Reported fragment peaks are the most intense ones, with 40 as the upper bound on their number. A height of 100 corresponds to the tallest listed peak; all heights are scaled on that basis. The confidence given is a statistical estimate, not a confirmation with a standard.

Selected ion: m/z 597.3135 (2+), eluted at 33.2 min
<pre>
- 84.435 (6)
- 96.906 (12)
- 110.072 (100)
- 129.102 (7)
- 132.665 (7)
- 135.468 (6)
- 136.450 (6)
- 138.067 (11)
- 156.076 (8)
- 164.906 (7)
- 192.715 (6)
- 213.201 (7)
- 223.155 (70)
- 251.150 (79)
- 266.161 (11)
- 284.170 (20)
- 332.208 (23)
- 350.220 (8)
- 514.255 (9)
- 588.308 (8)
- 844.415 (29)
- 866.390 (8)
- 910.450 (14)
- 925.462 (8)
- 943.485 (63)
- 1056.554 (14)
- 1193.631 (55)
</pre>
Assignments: y2 = 284.170 | y4 = 514.255 | y7 = 844.415 | y8 = 943.485 | y9 = 1056.554 | b2 = 251.150 | b3 = 350.220 | b8 = 910.450 | y1-H2O = 129.102 | y2-H2O = 266.161 | y8-H2O = 925.462 | b3-H2O = 332.208 | a2 = 223.155 | parent-H2O 2+ = 588.308 | parent = 1193.631 | imm. H = 110.072
Potential peptides:
  HLVTTQTEHK	good, 90%
PTMs: none; Molecular formula: C51H84N16O17; Theoretical neutral mass: 1192.6200 Da; Matched intensity: 86%; Backbone bonds with an ion: 5 of 9; Protein: Cysteine desulfurase (Nfs1, Q99P39); Protein positions: 142-151; Observed mass: 1192.612 Da; Stretches of unproven order: T4-Q6, T7-E8, H9-K10

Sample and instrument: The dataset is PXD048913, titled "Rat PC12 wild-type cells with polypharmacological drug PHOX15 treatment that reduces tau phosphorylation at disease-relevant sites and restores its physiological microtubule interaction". The sample analysed here came from Rattus norvegicus. The peptides result from digestion with trypsin. MS/MS acquired on Q Exactive.